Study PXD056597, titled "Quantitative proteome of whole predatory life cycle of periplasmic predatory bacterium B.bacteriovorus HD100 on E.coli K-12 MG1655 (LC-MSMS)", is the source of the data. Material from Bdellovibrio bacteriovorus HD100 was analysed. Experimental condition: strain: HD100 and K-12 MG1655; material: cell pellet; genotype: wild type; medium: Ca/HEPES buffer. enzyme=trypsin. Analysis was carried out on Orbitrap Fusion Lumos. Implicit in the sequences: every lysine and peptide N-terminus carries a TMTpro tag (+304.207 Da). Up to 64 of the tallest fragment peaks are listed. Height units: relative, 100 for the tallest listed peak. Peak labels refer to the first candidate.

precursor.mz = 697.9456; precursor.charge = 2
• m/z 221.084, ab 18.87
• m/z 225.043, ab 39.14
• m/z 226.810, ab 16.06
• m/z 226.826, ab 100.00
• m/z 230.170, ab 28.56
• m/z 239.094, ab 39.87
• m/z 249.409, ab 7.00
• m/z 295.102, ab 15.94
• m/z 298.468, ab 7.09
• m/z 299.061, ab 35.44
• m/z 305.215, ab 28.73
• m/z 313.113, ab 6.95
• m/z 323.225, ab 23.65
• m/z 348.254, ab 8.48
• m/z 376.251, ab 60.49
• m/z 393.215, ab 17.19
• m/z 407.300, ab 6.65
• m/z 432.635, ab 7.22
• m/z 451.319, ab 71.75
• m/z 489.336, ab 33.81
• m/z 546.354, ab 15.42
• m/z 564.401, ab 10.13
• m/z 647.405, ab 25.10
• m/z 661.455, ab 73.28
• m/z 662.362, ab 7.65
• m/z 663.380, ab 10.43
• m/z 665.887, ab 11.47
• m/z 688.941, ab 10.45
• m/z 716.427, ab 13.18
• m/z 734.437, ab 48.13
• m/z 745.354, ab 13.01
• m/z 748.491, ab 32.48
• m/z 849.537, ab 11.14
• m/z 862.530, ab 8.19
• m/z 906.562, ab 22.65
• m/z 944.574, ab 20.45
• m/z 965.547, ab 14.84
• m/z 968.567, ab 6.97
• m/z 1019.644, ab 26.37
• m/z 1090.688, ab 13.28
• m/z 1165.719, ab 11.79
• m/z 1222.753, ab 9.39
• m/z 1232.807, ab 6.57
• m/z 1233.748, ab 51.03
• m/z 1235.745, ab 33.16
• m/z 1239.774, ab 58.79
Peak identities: cleaved tag at 305.215 | a1 at 348.254 | b1 at 376.251 | y1 at 451.319 | b2 at 489.336 | b3 at 546.354 | y2 at 564.401 | b4 at 647.405 | y3 at 661.455 | precursor-H2O(2+) at 688.941 | b5-H2O at 716.427 | b5 at 734.437 | y4 at 748.491 | y5 at 849.537 | y6 at 906.562 | b7 at 944.574 | y7 at 1019.644
Sequences that fit:
  ALGTSPIK [99%]
Modified residues: only the fixed ones; Formula: C51[13C]14H113N11[15N]4O17; Calculated mass: 1393.8790 Da; Error: -1.7 ppm; Matched intensity: 45%; Bonds covered: 7 of 7; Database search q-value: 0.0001; Protein match: ABC transporter, permease protein (Bd3411, Q6MHX3); Residues: 133-140; Species: Bdellovibrio bacteriovorus; Order not shown by the fragments: none